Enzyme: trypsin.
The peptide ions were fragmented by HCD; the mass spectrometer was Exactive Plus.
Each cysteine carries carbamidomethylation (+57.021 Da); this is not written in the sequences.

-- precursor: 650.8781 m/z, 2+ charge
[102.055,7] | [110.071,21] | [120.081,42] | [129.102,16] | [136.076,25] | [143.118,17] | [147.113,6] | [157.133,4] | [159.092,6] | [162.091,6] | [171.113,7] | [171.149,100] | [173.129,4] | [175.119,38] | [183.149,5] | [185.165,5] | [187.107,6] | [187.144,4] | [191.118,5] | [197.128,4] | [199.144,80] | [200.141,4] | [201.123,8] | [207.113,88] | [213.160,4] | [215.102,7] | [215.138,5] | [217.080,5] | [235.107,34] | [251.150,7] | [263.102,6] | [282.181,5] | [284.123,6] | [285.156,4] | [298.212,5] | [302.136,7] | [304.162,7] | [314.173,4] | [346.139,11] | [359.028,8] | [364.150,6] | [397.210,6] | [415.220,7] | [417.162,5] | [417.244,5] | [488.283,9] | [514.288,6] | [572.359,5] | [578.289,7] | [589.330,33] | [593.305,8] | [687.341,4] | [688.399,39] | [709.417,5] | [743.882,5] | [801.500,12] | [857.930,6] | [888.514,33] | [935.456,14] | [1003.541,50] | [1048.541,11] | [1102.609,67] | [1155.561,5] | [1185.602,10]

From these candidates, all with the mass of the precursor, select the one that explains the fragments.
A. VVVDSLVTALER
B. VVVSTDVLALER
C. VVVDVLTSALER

Option A. Counting the matched b and y ions gives 11 for A, 8 for B and 9 for C.

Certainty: 0.99
Assigned peaks: 102.055 is immonium E, 171.149 is a2, 173.129 is int. SL-CO, 175.119 is y1, 185.165 is int. LV-CO, 187.107 is int. VD-CO, 199.144 is b2, 201.123 is int. SL, 213.160 is int. LV, 215.102 is int. VD, 284.123 is int. VDS-H2O, 298.212 is b3, 302.136 is int. VDS, 304.162 is y2, 314.173 is int. VVD, 415.220 is int. VDSL, 417.244 is y3, 488.283 is y4, 589.330 is y5, 688.399 is y6, 888.514 is y8, 1003.541 is y9, 1102.609 is y10